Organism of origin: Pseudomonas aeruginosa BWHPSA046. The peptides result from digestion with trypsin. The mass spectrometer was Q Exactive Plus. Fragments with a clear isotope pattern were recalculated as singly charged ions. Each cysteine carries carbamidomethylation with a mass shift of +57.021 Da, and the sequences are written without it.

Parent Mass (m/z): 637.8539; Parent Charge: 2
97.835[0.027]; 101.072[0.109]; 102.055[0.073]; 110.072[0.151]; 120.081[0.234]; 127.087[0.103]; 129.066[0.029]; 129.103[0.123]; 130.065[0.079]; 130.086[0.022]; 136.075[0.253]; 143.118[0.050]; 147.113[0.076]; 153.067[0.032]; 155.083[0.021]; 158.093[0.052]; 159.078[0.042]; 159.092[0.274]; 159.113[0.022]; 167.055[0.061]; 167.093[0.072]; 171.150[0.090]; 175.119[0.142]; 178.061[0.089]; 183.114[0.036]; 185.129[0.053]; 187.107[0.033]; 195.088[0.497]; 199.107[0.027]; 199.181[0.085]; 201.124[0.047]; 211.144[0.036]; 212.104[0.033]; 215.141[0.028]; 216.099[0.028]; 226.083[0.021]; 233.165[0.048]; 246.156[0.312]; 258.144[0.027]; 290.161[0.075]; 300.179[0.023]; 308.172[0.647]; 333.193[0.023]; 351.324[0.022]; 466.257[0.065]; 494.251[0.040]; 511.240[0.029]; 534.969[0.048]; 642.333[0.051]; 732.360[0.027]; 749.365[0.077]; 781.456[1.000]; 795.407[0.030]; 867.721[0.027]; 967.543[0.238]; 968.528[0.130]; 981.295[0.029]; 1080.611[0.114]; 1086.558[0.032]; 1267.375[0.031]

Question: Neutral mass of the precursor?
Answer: 1273.693 Da, calculated as (m/z − 1.00728) × 2.

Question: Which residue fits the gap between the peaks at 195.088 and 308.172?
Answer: The observed gap, 113.084, agrees with the residue mass of leucine or isoleucine (L/I), 113.084.

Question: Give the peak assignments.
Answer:
175.12	y1 +R
246.16	y2 +A
781.46	y7
967.54	y8 +W
1080.61	y9 +L
195.09	b2 +GH
308.17	b3 +L
494.25	b4 +W
158.09	y1-NH3
290.16	b3-H2O
167.09	a2
466.26	a4
211.14	internal-PI
110.07	immonium H
159.09	immonium W

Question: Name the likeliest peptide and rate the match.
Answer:
  GHLWPILPDAR (very strong)

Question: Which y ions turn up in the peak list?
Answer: y1, y2, y7, y8 and y9.

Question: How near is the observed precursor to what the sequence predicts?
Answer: The theoretical m/z is 637.8538, which gives an error of +0.1 ppm.